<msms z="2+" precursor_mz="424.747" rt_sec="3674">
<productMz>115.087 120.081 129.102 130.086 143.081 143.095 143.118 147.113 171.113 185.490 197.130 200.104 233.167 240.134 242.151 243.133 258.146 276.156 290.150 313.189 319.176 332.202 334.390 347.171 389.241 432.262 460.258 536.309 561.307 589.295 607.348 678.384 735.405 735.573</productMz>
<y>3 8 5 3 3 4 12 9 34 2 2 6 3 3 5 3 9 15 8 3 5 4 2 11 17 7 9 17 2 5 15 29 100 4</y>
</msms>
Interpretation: LGAAFLEK (confidence 99%)
Molecular formula: C40H65N9O11
Explained intensity: 90%
Bonds covered: 7 of 7
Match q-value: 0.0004
Precursor neutral mass: 847.479 Da
Annotation:
115.087  internal AA-CO
120.081  immonium F
129.102  y1-H2O
130.086  y1-NH3
143.081  internal AA
143.118  a2
147.113  y1
171.113  b2
200.104  internal GAA
242.151  b3
243.133  internal LE
258.146  y2-H2O
276.156  y2
290.150  internal AAF
313.189  b4
347.171  internal GAAF
389.241  y3
432.262  a5
460.258  b5
536.309  y4
607.348  y5
678.384  y6
735.405  y7

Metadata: Species in the dataset: Ramazzottius varieornatus and Hypsibius exemplaris. The sample: material: storage cells; treatment: starved 48 h. Cleaved with trypsin. Instrument = Orbitrap Exploris 480; fragmentation = HCD.